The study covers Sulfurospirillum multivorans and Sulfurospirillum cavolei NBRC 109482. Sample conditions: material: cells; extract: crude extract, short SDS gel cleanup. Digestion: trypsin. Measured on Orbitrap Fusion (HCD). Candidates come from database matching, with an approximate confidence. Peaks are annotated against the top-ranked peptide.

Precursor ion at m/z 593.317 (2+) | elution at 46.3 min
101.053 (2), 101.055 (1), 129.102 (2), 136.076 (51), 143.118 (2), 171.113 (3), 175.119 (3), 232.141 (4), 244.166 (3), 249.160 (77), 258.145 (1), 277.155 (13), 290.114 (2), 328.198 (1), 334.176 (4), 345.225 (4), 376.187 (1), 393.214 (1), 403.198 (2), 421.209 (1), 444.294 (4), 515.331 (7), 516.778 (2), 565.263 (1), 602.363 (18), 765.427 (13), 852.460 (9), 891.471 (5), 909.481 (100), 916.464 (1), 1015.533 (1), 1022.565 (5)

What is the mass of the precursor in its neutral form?
First m/z − 1.00728, then × 2: 1184.619 Da.

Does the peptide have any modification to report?
No modification to report.

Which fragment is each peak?
y1 +R	175.12
y2 +G	232.14
y3 +L	345.23
y4 +V	444.29
y5 +A	515.33
y6 +S	602.36
y7 +Y	765.43
y8 +S	852.46
y9 +G	909.48
y10 +I	1022.57
b2 +YI	277.16
b3 +G	334.18
b4 +S	421.21
y3-NH3	328.20
y9-H2O	891.47
b4-H2O	403.20
a2	249.16
a4	393.21
internal-IG-CO	143.12
internal-IG	171.11
internal-IGS	258.15
Imm-Y	136.08

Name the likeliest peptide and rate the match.
YIGSYSAVLGR [0.99]

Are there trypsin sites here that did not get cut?
No site was missed.

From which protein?
Acetate kinase (ackA, A0AA86ALM5, Sulfurospirillum multivorans), residues 313 to 323.